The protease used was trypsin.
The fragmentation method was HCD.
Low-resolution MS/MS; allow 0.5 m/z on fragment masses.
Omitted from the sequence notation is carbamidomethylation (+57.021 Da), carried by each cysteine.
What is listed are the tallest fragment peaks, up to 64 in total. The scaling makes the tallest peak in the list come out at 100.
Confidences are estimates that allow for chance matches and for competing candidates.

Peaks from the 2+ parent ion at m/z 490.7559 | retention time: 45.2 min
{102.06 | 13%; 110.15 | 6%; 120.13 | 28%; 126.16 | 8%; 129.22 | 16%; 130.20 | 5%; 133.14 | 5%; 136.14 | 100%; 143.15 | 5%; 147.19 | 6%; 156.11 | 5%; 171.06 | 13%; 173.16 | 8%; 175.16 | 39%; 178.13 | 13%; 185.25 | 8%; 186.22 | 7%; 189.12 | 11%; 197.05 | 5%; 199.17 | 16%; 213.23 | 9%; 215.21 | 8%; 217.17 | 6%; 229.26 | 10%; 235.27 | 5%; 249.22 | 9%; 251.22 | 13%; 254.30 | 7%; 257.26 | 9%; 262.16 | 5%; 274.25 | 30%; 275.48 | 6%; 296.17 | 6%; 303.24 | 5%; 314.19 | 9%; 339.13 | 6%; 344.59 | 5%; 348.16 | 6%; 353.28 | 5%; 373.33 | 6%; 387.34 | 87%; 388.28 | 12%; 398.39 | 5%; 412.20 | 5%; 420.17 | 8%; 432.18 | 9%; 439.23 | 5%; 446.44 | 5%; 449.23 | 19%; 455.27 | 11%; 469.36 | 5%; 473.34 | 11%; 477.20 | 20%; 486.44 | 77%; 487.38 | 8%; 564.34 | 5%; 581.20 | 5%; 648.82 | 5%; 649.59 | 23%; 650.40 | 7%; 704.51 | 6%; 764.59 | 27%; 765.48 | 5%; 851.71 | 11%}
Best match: ESDYVIVR
Match confidence: very strong
Formula: C43H69N11O15
Calculated monoisotopic mass: 979.4975 Da
Matched intensity: 60%
Protein: Large ribosomal subunit protein uL2 (rplB, Q9RXJ9)
Position in protein: 169-176
Protein's organism: Deinococcus radiodurans
Stretches of unproven order: none
Interpreted peaks:
102.06	a1
136.14	Imm-Y
175.16	y1
189.12	a2
199.17	b2-H2O
217.17	b2
257.26	y2-NH3
274.25	y2
314.19	b3-H2O
387.34	y3
388.28	y3 isotope
469.36	y4-NH3
477.20	b4-H2O
486.44	y4
487.38	y4 isotope
649.59	y5
650.40	y5 isotope
764.59	y6
765.48	y6 isotope
851.71	y7